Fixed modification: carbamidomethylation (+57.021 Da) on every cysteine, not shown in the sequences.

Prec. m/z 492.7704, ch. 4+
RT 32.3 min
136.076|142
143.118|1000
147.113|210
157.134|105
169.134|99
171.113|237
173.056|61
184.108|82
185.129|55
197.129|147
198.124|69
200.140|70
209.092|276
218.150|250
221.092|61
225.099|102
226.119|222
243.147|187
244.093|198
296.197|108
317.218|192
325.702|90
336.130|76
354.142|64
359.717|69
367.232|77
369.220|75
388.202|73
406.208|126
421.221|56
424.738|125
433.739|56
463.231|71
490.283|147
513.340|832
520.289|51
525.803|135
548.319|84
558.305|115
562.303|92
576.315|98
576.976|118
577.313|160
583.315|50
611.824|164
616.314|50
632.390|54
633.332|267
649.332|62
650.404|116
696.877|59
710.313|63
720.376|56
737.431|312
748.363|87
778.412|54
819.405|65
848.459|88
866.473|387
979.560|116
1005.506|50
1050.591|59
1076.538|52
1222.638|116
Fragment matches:
136.076  immonium Y
143.118  a2
147.113  y1
157.134  int. AL-CO
169.134  int. PV-CO
171.113  b2
173.056  int. GD
185.129  int. AL
197.129  int. PV
198.124  b4-H2O++
200.140  y2-H2O
218.150  y2
221.092  int. YG
225.099  int. SH
243.147  int. NK
244.093  int. GDA
296.197  int. PVV
317.218  y3
325.702  y6++
336.130  int. ESH-H2O
354.142  int. ESH
367.232  int. PVVA
369.220  y7++
406.208  int. NKY
421.221  int. SHPV
424.738  y8-H2O++
433.739  y8++
463.231  int. NKYG
490.283  y9++
513.340  y5
525.803  y10++
548.319  a5
558.305  b5-H2O
576.315  b5
583.315  y11++
611.824  y12++
616.314  b12++
633.332  b6
650.404  y6
696.877  y14++
737.431  y7
778.412  y15++
848.459  y8-H2O
866.473  y8
979.560  y9
1050.591  y10
1222.638  y12
Suggested sequence: AVNKYGIGDALESHPVVAK
P(correct): 99%
Matched intensity: 82% | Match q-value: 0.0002 | Precursor neutral mass: 1967.052 Da

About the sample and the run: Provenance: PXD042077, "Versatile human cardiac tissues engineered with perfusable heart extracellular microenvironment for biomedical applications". Taxon: Sus scrofa domesticus. Conditions of this sample: material: decellularized heart extracellular matrix hydrogel. Digestion of the proteins employed trypsin. Run on Q Exactive HF, fragmented with HCD.